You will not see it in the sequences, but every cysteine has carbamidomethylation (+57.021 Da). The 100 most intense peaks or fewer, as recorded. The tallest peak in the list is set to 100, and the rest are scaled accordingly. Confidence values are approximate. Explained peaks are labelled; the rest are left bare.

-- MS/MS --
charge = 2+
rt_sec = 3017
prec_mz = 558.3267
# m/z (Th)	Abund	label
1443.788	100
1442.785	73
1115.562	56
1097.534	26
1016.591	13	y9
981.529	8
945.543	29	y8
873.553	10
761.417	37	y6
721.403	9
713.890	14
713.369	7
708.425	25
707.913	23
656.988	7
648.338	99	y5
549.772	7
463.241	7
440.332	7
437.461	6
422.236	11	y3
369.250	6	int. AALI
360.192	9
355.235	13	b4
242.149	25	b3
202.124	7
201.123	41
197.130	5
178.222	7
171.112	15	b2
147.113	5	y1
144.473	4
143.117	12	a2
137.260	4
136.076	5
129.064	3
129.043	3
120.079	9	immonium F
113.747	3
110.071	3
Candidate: VAALIPEFQK 0.99
Modifications: none | Elemental formula: C53H86N12O14 | Monoisotopic mass: 1114.6386 Da | Precursor mass error: +0.2 ppm | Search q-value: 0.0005 | Observed mass: 1114.639 Da | Order not shown by the fragments: P6-E7, F8-Q9

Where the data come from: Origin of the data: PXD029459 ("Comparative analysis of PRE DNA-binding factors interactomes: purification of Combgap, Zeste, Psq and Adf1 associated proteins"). In terms of species, the sample is from Drosophila melanogaster. Sample details: strain: S2 cells; material: nuclear extract; extract: immunoprecipitation eluate. Proteins were proteolysed with trypsin. The spectra were recorded on Orbitrap Fusion Lumos.